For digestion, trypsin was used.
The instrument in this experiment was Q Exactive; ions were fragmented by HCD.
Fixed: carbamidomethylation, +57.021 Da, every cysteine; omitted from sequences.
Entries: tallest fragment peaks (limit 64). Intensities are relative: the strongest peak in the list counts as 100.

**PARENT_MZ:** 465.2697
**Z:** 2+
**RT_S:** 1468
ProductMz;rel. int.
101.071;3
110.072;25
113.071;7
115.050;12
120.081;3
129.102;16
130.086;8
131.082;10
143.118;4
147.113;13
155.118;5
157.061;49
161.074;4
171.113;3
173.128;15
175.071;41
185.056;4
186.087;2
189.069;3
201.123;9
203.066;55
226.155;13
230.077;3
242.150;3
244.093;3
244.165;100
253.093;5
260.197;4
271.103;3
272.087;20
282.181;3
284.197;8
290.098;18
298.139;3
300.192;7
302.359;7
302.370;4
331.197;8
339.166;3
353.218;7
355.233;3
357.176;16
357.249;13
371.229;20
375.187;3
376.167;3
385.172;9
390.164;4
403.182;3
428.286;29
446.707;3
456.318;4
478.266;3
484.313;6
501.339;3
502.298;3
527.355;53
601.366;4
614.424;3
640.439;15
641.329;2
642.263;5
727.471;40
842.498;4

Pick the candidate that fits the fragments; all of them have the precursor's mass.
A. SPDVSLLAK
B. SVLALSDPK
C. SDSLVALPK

Answer C: SDSLVALPK.

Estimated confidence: 0.99
Ions assigned: 147.113 = y1; 244.165 = y2; 357.249 = y3; 428.286 = y4; 527.355 = y5; 640.439 = y6; 727.471 = y7; 842.498 = y8; 203.066 = b2; 290.098 = b3; 403.182 = b4; 129.102 = y1-H2O; 130.086 = y1-NH3; 226.155 = y2-H2O; 355.233 = y7-H2O++; 185.056 = b2-H2O; 272.087 = b3-H2O; 385.172 = b4-H2O; 175.071 = a2; 375.187 = a4; 143.118 = int. VA-CO; 171.113 = int. VA; 173.128 = int. SL-CO; 201.123 = int. SL; 282.181 = int. ALP; 284.197 = int. LVA; 300.192 = int. SLV; 371.229 = int. SLVA